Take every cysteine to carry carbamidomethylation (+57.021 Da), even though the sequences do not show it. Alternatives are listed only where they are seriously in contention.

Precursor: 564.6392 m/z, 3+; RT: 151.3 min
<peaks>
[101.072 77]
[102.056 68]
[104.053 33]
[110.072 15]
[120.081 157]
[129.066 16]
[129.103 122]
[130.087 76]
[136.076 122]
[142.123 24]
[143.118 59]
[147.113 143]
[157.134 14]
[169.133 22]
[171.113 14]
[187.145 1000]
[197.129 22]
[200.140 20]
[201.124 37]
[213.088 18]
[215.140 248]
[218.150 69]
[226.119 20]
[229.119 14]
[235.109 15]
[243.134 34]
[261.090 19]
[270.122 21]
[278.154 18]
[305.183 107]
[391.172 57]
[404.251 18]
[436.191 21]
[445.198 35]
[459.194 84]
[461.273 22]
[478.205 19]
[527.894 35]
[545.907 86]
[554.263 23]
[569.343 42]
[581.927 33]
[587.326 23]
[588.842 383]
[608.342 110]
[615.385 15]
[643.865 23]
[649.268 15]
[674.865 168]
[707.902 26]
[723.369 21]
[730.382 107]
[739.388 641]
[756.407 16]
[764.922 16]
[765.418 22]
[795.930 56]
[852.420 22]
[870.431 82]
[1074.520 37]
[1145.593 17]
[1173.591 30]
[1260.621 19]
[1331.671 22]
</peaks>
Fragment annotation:
  187.145 a2
  739.388 y14^2
  588.842 y11^2
  215.140 b2
  674.865 y13^2
  120.081 imm. F
  147.113 y1
  129.103 y1-H2O
  608.342 y6
  305.183 y3
  730.382 y14-H2O^2
  130.087 y1-NH3
  218.150 y2
  102.056 imm. E
  795.930 y15^2
  201.124 y2-NH3
  243.134 LE internal
  197.129 b2-H2O
  461.273 y5
  723.369 y7
  200.140 y2-H2O
  404.251 y4
  229.119 DI internal
Proposed peptide: TLEGDIRLADFGVSAK, 0.99
Modified residues: none
Chemical formula: C74H122N20O25
Calculated mass: 1690.8890 Da
Error: +4.0 ppm
Share of listed intensity explained: 73%
Bond coverage: 11 of 15
Organism: Homo sapiens
Residues the ladder does not order: G4-D5, I6-A9

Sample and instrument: Origin (species): Homo sapiens. Recorded for this sample: material: colorectal tissue, microdissected cells (FFPE); clinical group: adenoma. Tandem mass spectra were obtained by HCD.